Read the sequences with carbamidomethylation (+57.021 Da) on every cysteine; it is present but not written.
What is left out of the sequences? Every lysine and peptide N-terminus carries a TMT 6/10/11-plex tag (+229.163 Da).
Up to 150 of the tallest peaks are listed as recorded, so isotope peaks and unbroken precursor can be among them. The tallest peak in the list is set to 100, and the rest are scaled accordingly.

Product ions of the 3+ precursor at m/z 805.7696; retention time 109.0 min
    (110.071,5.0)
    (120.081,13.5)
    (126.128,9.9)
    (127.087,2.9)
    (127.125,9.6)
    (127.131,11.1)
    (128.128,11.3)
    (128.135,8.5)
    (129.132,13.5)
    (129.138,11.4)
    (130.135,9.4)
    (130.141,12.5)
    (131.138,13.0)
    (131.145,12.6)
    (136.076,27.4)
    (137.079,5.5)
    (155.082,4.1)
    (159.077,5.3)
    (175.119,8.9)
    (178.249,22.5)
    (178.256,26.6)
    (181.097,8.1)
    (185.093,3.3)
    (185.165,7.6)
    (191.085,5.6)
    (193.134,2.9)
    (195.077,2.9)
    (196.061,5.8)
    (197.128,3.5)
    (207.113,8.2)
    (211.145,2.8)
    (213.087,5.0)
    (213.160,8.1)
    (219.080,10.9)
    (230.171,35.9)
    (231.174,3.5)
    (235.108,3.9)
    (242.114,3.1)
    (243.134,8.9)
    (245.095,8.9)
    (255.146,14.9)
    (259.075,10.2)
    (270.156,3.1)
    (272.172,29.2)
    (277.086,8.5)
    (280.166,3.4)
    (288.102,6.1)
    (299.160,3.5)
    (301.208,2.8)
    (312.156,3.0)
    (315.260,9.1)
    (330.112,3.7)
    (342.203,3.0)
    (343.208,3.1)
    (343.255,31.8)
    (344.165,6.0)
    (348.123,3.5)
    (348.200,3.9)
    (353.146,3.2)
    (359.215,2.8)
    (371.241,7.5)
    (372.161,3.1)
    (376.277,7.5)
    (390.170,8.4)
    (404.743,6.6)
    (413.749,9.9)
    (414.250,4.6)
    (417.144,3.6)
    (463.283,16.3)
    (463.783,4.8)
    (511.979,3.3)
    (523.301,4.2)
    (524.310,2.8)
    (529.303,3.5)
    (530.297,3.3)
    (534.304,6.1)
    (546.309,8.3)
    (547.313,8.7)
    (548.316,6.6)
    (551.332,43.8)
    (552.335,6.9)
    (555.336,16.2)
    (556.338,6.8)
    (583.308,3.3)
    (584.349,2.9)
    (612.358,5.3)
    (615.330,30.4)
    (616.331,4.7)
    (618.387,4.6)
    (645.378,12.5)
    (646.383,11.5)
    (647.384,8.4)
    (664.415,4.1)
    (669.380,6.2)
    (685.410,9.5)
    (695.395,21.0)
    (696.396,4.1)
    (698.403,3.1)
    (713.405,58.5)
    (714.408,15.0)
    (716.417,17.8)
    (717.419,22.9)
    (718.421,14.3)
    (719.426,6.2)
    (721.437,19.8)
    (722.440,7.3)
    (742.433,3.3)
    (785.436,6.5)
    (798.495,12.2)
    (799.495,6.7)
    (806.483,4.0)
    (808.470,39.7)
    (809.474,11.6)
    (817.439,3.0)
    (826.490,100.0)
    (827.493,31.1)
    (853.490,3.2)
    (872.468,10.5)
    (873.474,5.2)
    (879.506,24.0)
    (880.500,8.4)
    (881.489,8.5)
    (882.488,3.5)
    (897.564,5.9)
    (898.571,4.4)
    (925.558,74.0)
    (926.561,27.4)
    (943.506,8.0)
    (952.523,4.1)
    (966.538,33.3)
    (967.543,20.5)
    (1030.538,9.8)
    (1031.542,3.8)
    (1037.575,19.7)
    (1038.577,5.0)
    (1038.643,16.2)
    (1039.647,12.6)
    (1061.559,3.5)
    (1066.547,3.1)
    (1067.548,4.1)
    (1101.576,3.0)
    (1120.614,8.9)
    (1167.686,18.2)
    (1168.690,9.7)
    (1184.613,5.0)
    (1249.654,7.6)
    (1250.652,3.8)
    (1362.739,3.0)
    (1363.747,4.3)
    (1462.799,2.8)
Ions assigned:
175.119 → y1+ +R
272.172 → y2+ +P
371.241 → y3+ +V
615.330 → y5+ +PM[Oxidation]
785.436 → y7+ +GL
872.468 → y8+ +S
943.506 → y9+ +A
1030.538 → y10+ +S
1101.576 → y11+ +A
343.255 → b1+ +L
555.336 → b3+ +PD
612.358 → b4+ +G
713.405 → b5+ +T
826.490 → b6+ +I
925.558 → b7+ +V
1038.643 → b8+ +L
1167.686 → b9+ +E
255.146 → y2-NH3+
551.332 → y5-CH4SO+
664.415 → y6-CH4SO+
721.437 → y7-CH4SO+
808.470 → y8-CH4SO+
879.506 → y9-CH4SO+
966.538 → y10-CH4SO+
1037.575 → y11-CH4SO+
1184.613 → y12-CH4SO+
695.395 → b5-H2O+
315.260 → a1+
685.410 → a5+
798.495 → a6+
897.564 → a7+
159.077 → GT internal
185.093 → PD-CO internal
185.165 → IV-CO internal
191.085 → M[Oxidation]A-CO internal
197.128 → VP internal
211.145 → LP internal
213.087 → PD internal
213.160 → IV internal
219.080 → M[Oxidation]A internal
243.134 → LE internal
245.095 → PM[Oxidation] internal
259.075 → EM[Oxidation]-H2O internal
277.086 → EM[Oxidation] internal
330.112 → EM[Oxidation]A-H2O internal
342.203 → VLE internal
344.165 → PM[Oxidation]V internal
348.123 → EM[Oxidation]A internal
372.161 → LEM[Oxidation]-H2O internal
390.170 → LEM[Oxidation] internal
583.308 → PDGTIV internal
230.171 → whole tag
126.128 → tag reporter
127.125 → tag reporter
127.131 → tag reporter
128.128 → tag reporter
128.135 → tag reporter
129.132 → tag reporter
129.138 → tag reporter
130.135 → tag reporter
130.141 → tag reporter
131.138 → tag reporter
131.145 → tag reporter
231.174 → whole tag M+1
552.335 → y5-CH4SO+ M+1
556.338 → b3+ M+1
616.331 → y5+ M+1
696.396 → b5-H2O+ M+1
714.408 → b5+ M+1
722.440 → y7-CH4SO+ M+1
799.495 → a6+ M+1
809.474 → y8-CH4SO+ M+1
827.493 → b6+ M+1
873.474 → y8+ M+1
898.571 → a7+ M+1
926.561 → b7+ M+1
967.543 → y10-CH4SO+ M+1
1031.542 → y10+ M+1
1038.577 → y11-CH4SO+ M+1
1039.647 → b8+ M+1
1168.690 → b9+ M+1
Proposed sequence: LPDGTIVLEM[Oxidation]ASASGLPM[Oxidation]VPR (99%)
Precursor mass error: +4.9 ppm
Cleavages seen: 17 of 20
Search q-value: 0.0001
Protein match: Glycerate kinase (Dhaf_3291, B8G2F9)
Residues: 80-100
Measured neutral mass: 2414.287 Da
Residues the ladder does not order: P2-D3, G15-L16, P17-M18

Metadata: The sample comes from Desulfitobacterium hafniense DCB-2. Digestion enzyme: trypsin. Run on Orbitrap Fusion Lumos, fragmented with HCD.